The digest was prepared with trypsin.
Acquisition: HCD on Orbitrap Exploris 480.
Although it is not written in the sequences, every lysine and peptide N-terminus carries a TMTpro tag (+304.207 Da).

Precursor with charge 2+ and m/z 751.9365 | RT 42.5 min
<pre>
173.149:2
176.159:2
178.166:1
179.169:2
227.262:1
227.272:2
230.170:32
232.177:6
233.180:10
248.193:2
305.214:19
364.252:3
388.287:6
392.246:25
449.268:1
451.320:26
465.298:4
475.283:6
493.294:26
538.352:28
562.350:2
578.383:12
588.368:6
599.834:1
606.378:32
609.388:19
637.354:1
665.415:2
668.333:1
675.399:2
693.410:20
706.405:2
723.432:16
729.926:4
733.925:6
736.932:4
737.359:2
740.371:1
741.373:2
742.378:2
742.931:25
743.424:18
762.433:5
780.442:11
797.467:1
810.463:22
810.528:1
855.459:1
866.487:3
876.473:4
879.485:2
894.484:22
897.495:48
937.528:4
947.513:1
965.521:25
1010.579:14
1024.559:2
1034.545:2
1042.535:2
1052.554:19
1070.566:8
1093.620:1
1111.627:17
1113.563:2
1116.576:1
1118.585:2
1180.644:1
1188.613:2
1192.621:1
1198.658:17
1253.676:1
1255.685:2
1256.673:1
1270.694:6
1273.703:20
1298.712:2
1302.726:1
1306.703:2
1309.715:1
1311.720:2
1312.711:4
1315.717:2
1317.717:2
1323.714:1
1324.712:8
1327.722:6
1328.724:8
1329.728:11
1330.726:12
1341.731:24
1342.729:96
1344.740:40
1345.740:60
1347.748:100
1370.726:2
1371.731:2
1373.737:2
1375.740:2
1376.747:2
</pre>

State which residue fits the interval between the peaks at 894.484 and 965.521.
With a residue mass of 71.037, alanine (A) matches the gap of 71.037.

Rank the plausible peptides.
STISSNASK
Confidence in the match: confident, 99%

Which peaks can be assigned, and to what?
897.495 y6; 606.378 b3; 538.352 y2; 493.294 b2; 451.320 y1; 965.521 b7; 392.246 b1; 742.931 parent-H2O 2+; 810.463 y5; 894.484 b6; 693.410 b4; 1052.554 b8; 305.214 whole tag; 609.388 y3; 743.424 parent-NH3 2+; 1111.627 y8; 723.432 y4; 1010.579 y7; 578.383 a3; 780.442 b5; 475.283 b2-H2O; 588.368 b3-H2O; 762.433 b5-H2O; 937.528 a7; 876.473 b6-H2O; 465.298 a2; 364.252 a1; 866.487 a6; 1034.545 b8-H2O; 706.405 y4-NH3; 1024.559 a8; 675.399 b4-H2O; 879.485 y6-H2O; 665.415 a4; 1093.620 y8-H2O; 947.513 b7-H2O

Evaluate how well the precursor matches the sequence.
The calculated m/z comes out at 751.9371, for an error of -0.8 ppm.

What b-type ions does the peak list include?
b1, b2, b3, b4, b5, b6, b7 and b8.

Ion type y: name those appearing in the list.
y1, y2, y3, y4, y5, y6, y7 and y8.